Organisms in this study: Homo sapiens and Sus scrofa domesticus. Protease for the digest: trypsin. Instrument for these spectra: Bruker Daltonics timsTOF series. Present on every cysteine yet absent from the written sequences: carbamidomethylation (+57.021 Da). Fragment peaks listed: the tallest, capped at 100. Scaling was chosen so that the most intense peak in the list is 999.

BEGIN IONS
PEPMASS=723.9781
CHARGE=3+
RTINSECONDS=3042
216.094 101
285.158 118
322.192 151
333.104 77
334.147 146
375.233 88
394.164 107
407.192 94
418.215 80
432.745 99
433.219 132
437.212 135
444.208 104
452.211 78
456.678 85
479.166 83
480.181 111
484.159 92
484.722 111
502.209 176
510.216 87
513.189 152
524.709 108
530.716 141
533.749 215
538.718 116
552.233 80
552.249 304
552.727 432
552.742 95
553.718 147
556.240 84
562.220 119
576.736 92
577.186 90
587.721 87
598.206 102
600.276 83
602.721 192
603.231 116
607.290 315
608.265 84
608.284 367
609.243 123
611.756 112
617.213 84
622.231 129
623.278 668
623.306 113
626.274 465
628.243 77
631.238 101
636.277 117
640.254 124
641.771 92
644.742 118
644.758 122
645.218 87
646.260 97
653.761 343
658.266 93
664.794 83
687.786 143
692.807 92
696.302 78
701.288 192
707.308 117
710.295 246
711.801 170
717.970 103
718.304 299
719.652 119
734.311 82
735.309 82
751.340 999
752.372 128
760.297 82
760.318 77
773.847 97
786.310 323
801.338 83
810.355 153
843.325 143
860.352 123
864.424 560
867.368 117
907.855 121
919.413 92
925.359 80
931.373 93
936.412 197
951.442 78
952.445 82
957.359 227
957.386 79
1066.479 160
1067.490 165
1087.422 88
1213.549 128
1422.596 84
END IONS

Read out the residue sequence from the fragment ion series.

The neutral mass calculated from the precursor m/z 723.9781 and charge 3+ is 2168.912 Da.

We read the y series from the C-terminus, starting from water plus a proton (19.018):
y2 322.192: +303.174 = a mass that would fit F + R
y3 437.212: +115.020 = D
y4 552.249: +115.037 = D
y5 623.278: +71.029 = A
y6 751.340: +128.062 = Q
y7 864.424: +113.084 = L/I
y8 951.442: +87.018 = S
y9 1066.479: +115.037 = maybe D
y10 1213.549: +147.070 = F
Last y ion to whole peptide (MH+): 956.37 = an unresolved gap

Stepping through the b ions from the N-terminus, beginning from a proton (1.007):
b ion 513.189: +512.182 = an unresolved gap
b ion 626.274: +113.085 = L/I
b ion 786.310: +160.036 = C(+57.02)
b ion 843.325: +57.015 = G
b ion 957.359: +114.034 = N

The steps fix [512.182 Da]LCGNF[115.037 Da]SLQADD[303.174 Da], where a mass stands for residues that they leave open. Each L may be isoleucine.

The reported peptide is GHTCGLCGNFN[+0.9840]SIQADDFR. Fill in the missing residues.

512.182: GHTC[+57.0215]G, 512.180 by calculation
115.037: N[+0.9840], 115.027 by calculation
303.174: FR, 303.170 by calculation
Peptide mass: 2168.900 Da (calculated).

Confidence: 90%
Peaks accounted for: [(751.340, "y6"), (623.278, "y5"), (864.424, "y7"), (626.274, "b6"), (552.727, "b10²⁺"), (653.761, "b12²⁺"), (786.310, "b7"), (552.249, "y4"), (718.304, "precursor-NH3³⁺"), (710.295, "b13²⁺"), (957.359, "b9"), (533.749, "y9²⁺"), (701.288, "b13-H2O²⁺"), (1067.490, "y9 iso1"), (1066.479, "y9"), (513.189, "b5"), (322.192, "y2"), (843.325, "b8"), (437.212, "y3"), (1213.549, "y10"), (644.742, "b12-H2O²⁺"), (867.368, "b16²⁺"), (444.208, "int. N[+0.9840]SIQ"), (717.970, "precursor-H2O³⁺"), (692.807, "y12²⁺"), (1087.422, "b10-NH3"), (608.265, "b6-H2O"), (801.338, "b15-NH3²⁺"), (734.311, "y6-NH3"), (952.445, "y8 iso1"), (951.442, "y8")]